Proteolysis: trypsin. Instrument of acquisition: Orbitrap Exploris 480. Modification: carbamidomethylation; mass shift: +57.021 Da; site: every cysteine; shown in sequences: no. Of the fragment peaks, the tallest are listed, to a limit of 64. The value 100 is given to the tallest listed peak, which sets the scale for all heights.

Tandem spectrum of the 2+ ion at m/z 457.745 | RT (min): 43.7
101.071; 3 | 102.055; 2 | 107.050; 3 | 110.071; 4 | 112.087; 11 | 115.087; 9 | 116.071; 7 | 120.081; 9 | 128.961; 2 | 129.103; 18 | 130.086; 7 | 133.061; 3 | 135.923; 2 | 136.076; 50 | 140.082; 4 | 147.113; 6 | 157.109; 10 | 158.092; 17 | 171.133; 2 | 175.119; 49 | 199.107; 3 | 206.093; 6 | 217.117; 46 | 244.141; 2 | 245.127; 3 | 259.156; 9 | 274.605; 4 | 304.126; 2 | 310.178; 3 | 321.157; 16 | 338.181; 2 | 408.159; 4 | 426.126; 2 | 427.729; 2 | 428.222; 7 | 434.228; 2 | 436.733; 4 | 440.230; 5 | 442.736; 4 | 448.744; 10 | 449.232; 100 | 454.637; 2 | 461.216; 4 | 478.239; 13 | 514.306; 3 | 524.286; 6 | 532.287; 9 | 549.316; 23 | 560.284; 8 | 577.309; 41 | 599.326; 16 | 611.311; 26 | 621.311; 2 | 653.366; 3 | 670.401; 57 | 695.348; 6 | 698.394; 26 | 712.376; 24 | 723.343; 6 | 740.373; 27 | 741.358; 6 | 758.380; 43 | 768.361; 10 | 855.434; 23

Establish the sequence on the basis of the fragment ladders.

Taking the precursor at m/z 457.745 with its charge of 2+, we get a neutral mass of 913.475 Da.

Start at 19.018 (water plus a proton) and follow the y series from the C-terminus:
y1 175.119: +156.101 = R
y2 338.181: +163.062 = Y
y4 524.286: +186.105 = possibly S + V
y5 611.311: +87.025 = S
y6 758.380: +147.069 = F
Delta mass, final y ion to intact peptide (MH+): 156.10 = R

Beginning at a proton (1.007), read the b ions from the N-terminus:
b(n) 478.239: +477.232 = a gap that this step does not resolve
b(n) 577.309: +99.070 = V
b(n) 740.373: +163.064 = Y
Beyond the last b ion, up to the whole peptide (MH+, less water): 156.10 = R

Joining the ladders at b 478.239 and y 524.286: 87.03 = S

The peptide RFSSVYR is the match, with a theoretical mass of 913.477 Da.

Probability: 99%
Fragment assignments: 112.087: R-NH3 immonium; 120.081: F immonium; 136.076: Y immonium; 157.109: y1-H2O; 158.092: y1-NH3; 175.119: y1; 321.157: y2-NH3; 338.181: y2; 448.744: p-H2O++; 449.232: p-NH3++; 461.216: b4-NH3; 478.239: b4; 524.286: y4; 549.316: a5; 560.284: b5-NH3; 577.309: b5; 611.311: y5; 712.376: a6; 723.343: b6-NH3; 740.373: b6; 741.358: y6-NH3; 758.380: y6